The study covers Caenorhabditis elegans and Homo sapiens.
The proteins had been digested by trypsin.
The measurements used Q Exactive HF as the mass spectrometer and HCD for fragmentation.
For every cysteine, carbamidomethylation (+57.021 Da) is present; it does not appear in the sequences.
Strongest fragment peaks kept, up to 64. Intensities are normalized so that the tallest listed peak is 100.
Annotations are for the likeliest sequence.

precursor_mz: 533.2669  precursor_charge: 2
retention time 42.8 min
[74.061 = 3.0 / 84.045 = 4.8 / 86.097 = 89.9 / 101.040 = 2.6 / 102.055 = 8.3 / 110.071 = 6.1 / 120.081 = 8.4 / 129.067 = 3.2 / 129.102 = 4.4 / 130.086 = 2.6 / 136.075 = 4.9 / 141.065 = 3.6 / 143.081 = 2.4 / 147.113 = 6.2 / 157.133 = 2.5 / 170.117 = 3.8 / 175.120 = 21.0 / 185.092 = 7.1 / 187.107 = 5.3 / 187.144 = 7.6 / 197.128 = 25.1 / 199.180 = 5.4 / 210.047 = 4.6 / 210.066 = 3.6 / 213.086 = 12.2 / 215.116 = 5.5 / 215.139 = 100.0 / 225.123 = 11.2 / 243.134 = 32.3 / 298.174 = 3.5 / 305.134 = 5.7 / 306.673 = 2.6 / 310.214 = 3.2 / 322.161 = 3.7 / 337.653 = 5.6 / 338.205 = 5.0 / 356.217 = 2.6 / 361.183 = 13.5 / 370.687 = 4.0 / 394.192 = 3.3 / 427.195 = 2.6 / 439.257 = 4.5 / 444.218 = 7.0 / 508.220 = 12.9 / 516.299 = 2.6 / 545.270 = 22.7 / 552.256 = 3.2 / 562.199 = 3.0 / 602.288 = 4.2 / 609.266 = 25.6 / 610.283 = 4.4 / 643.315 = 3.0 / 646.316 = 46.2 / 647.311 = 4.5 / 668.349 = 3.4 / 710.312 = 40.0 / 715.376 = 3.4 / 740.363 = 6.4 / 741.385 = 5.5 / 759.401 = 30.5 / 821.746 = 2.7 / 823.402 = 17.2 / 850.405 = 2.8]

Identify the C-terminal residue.
It is arginine (R).

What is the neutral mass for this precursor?
1064.519 Da, obtained as 2 × (m/z − 1.00728).

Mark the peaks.
74.061 (T immonium); 84.045 (E-H2O immonium); 86.097 (L/I immonium); 102.055 (a(1)); 175.120 (y(1)); 215.139 (a(2)); 225.123 (b(2)-H2O); 243.134 (b(2)); 305.134 (y(5)++); 338.205 (b(3)-H2O); 356.217 (b(3)); 361.183 (y(3)); 439.257 (b(4)-H2O); 444.218 (y(4)-CH4SO); 508.220 (y(4)); 545.270 (y(5)-CH4SO); 609.266 (y(5)); 646.316 (y(6)-CH4SO); 710.312 (y(6)); 759.401 (y(7)-CH4SO); 823.402 (y(7))

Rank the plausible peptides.
1) ELLTTM(+15.99)GER (firm, 99%)